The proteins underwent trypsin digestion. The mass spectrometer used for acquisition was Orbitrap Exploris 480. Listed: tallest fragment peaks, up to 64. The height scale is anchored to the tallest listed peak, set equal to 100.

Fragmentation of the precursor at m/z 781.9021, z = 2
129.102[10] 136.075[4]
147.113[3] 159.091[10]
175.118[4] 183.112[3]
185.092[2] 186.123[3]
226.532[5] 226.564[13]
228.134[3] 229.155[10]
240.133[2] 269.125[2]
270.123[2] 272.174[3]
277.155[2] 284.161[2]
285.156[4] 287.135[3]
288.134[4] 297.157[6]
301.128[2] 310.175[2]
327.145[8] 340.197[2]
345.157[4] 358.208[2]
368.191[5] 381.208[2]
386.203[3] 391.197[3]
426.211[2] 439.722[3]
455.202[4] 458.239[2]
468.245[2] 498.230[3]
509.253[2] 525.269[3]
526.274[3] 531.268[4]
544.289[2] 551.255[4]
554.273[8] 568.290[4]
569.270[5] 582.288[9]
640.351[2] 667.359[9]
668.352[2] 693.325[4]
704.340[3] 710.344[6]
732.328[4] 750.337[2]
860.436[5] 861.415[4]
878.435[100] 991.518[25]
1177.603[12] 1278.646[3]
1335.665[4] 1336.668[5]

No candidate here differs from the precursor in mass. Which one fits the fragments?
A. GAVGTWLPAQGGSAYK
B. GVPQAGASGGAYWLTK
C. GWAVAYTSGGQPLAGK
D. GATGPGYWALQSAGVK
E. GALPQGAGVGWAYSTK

(A)
Ion types: b and y; matched: 16 for A, 1 for B, 1 for C, 3 for D and 1 for E.

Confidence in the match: 0.99
Fragment matches:
  129.102 y1-H2O
  136.075 imm(Y)
  147.113 y1
  159.091 imm(W)
  228.134 b3
  270.123 int(TW-H2O)
  285.156 b4
  288.134 int(TW)
  297.157 int(PAQ)
  310.175 y2
  327.145 int(GTW-H2O)
  345.157 int(GTW)
  358.208 a5
  368.191 b5-H2O
  386.203 b5
  391.197 y8²⁺
  439.722 y9²⁺
  458.239 int(GTWL)
  468.245 y4
  498.230 int(PAQGGS)
  525.269 y5
  554.273 b6-H2O
  582.288 y6
  667.359 b7-H2O
  693.325 y7-NH3
  710.344 y7
  861.415 y9-NH3
  878.435 y9
  991.518 y10
  1177.603 y11
  1278.646 y12
  1335.665 y13
  1336.668 y13+i